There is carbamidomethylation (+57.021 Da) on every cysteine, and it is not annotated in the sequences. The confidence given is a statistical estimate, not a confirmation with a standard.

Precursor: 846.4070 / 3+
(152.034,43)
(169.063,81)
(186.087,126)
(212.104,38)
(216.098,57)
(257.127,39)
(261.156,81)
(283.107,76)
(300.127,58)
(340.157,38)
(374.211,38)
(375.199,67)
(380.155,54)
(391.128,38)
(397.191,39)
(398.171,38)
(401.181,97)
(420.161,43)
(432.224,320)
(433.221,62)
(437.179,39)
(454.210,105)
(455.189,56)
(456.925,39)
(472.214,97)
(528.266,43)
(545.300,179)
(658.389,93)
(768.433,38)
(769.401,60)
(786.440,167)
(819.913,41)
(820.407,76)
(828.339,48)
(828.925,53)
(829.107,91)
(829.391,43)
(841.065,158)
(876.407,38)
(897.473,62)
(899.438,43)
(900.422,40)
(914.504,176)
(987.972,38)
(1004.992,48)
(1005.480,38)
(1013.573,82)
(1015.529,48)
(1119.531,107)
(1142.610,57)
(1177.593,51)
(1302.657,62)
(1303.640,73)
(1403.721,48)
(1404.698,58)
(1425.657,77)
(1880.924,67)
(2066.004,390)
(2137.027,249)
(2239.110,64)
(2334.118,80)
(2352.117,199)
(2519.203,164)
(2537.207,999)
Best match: not identified
Observed mass: 2536.199 Da

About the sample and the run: Sample conditions: organism: Physcomitrella patens. Protease for the digest: trypsin. The measurements were made on TripleTOF 5600.